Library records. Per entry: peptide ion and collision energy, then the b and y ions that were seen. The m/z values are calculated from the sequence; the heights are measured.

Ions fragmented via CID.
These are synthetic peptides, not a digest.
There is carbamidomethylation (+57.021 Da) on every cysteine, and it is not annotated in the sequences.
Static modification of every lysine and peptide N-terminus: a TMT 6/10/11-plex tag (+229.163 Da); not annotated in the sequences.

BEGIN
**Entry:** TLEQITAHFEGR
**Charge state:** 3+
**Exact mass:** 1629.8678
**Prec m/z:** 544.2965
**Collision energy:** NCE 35
175.119 1 y1; 232.140 21 y2; 323.159 41 y5^2+; 331.218 3 b1; 358.677 11 y6^2+
361.183 12 y3; 409.201 3 y7^2+; 444.302 15 b2; 508.251 53 y4; 529.773 15 y9^2+
562.319 15 b8^2+; 573.345 34 b3; 645.310 59 y5; 650.836 1 y11^2+; 700.375 36 b10^2+
701.403 100 b4; 716.347 37 y6; 728.885 3 b11^2+; 814.487 20 b5; 817.395 41 y7
915.535 8 b6; 930.479 5 y8; 986.572 15 b7
END

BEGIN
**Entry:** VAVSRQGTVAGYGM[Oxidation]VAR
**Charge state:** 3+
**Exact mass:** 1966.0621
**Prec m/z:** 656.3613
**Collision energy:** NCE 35
371.742 100 b5^2+; 738.412 100 b13^2+; 811.930 100 b14^2+; 819.923 100 y16^2+
END

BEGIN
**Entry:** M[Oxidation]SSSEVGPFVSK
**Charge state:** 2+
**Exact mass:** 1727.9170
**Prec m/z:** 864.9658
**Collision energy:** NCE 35
376.276 38 y1; 377.206 15 b1; 463.308 100 y2; 464.238 23 b2; 562.376 38 y3
638.302 8 b4; 709.445 15 y4; 767.344 69 b5; 806.497 62 y5; 923.434 31 b7
962.587 77 y7; 1091.630 15 y8; 1167.555 8 b9; 1178.662 15 y9; 1265.694 15 y10
1266.624 31 b10; 1352.726 23 y11; 1353.656 31 b11
END

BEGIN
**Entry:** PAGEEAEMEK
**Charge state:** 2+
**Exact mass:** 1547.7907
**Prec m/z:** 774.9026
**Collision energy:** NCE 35
327.223 2 b1; 376.276 84 y1; 398.260 35 b2; 418.723 1 y5^2+; 455.282 21 b3
505.318 33 y2; 576.276 5 y8^2+; 584.324 66 b4; 636.359 96 y3; 713.367 97 b5
765.401 100 y4; 784.404 29 b6; 836.439 84 y5; 913.446 89 b7; 965.481 65 y6
1044.487 35 b8; 1094.524 20 y7; 1151.545 72 y8; 1173.530 78 b9; 1222.582 22 y9
END

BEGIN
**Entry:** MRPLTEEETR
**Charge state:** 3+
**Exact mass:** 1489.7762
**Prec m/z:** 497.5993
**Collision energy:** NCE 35
175.119 5 y1; 259.160 6 b2^2+; 276.167 72 y2; 361.211 1 b1; 405.209 4 y3
479.273 14 b6^2+; 517.312 2 b2; 534.252 5 y4; 543.794 20 b7^2+; 608.316 100 b8^2+
658.840 15 b9^2+; 663.294 4 y5; 764.342 4 y6; 974.479 2 y8
END

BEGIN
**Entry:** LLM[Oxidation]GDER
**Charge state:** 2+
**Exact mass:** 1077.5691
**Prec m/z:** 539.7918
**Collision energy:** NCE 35
175.119 9 y1; 304.162 100 y2; 343.254 2 b1; 456.338 2 b2; 603.374 1 b3
736.329 2 y6; 775.422 86 b5; 904.465 5 b6
END

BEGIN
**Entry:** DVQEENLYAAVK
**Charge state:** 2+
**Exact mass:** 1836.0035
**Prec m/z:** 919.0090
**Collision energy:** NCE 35
345.197 91 b1; 376.276 100 y1; 444.266 24 b2; 447.287 8 y6^2+; 475.344 54 y2
504.308 6 y7^2+; 546.381 37 y3; 568.829 8 y8^2+; 572.324 31 b3; 617.418 41 y4
633.351 8 y9^2+; 697.380 6 y10^2+; 701.367 40 b4; 746.914 32 y11^2+; 780.482 55 y5
830.409 41 b5; 893.566 35 y6; 944.452 33 b6; 1007.609 33 y7; 1057.536 53 b7
1136.651 24 y8; 1220.600 44 b8; 1265.694 22 y9; 1291.637 42 b9; 1362.674 38 b10
1393.752 17 y10; 1461.742 42 b11; 1492.821 38 y11
END

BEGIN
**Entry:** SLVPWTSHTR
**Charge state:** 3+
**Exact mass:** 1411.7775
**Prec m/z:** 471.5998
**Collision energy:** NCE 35
175.119 2 y1; 207.116 2 y3^2+; 250.632 3 y4^2+; 276.167 5 y2; 301.156 8 y5^2+
394.196 2 y6^2+; 413.226 8 y3; 430.286 18 b2; 442.722 78 y7^2+; 492.257 2 y8^2+
500.258 24 y4; 529.355 100 b3; 569.316 2 b8^2+; 601.305 42 y5; 619.840 3 b9^2+
626.407 1 b4; 787.385 9 y6; 812.487 6 b5; 884.437 5 y7; 913.534 1 b6
END

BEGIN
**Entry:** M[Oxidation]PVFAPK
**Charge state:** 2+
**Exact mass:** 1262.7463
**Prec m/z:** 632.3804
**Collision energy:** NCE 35
376.276 6 y1; 377.206 32 b1; 473.328 48 y2; 474.258 3 b2; 544.366 16 y3
573.327 6 b3; 691.434 16 y4; 720.395 7 b4; 790.502 3 y5; 791.432 19 b5
887.555 100 y6; 888.485 7 b6
END

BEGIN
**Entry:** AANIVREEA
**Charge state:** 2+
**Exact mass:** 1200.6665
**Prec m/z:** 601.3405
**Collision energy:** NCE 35
301.207 10 b1; 302.158 2 y5^2+; 372.244 6 b2; 415.722 2 y7^2+; 427.774 21 b6^2+
486.287 30 b3; 492.295 26 b7^2+; 504.241 4 y4; 556.817 100 b8^2+; 698.440 32 b5
716.394 6 y6; 830.437 8 y7; 901.474 19 y8
END

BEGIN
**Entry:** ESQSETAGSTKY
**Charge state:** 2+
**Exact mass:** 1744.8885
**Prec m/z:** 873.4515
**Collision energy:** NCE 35
359.213 22 b1; 428.242 2 y6^2+; 446.245 12 b2; 539.339 16 y2; 574.303 23 b3
640.387 17 y3; 661.335 16 b4; 727.419 15 y4; 782.915 100 b11^2+; 784.440 57 y5
790.378 47 b5; 855.477 44 y6; 891.426 25 b6; 956.525 53 y7; 962.463 29 b7
1019.484 16 b8; 1085.568 18 y8; 1106.516 14 b9; 1172.600 36 y9; 1207.564 8 b10
1300.658 9 y10; 1387.690 35 y11
END